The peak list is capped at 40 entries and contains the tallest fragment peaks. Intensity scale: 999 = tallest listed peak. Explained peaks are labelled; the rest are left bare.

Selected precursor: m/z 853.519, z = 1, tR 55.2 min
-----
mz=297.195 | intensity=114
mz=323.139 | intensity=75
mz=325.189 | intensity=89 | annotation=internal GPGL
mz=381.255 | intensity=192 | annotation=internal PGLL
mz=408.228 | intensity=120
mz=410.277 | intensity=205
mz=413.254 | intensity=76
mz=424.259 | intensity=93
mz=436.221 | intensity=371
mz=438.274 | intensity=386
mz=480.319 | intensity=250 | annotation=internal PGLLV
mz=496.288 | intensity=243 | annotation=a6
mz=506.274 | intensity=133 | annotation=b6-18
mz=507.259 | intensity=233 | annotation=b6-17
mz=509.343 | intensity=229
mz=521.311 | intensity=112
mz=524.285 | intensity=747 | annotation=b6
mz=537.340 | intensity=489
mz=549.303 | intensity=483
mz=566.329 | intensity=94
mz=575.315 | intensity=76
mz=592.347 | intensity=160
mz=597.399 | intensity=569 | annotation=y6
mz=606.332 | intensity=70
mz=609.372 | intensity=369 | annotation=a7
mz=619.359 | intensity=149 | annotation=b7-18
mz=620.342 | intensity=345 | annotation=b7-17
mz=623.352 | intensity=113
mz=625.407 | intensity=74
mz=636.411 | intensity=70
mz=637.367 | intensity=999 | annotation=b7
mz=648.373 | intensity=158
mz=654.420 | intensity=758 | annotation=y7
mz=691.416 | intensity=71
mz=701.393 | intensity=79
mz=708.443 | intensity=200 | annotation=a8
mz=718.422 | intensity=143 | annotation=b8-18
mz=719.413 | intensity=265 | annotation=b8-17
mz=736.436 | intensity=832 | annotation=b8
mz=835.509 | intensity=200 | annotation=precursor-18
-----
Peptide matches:
* AQGPGLLVV - 0.99
Modified residues: none
Elemental formula: C39H68N10O11
Theoretical neutral mass: 852.5069 Da
Cleavages seen: 5 of 8

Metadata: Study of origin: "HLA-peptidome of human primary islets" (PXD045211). Taxon: Homo sapiens. Experimental condition: material: pancreatic islets; clinical group: non-diabetic donor; treatment: none (untreated); extract: HLA class I-bound peptides (W6/32 immunoprecipitation). The peptides under study were measured in the absence of a protease digestion step. Instrument used: timsTOF SCP.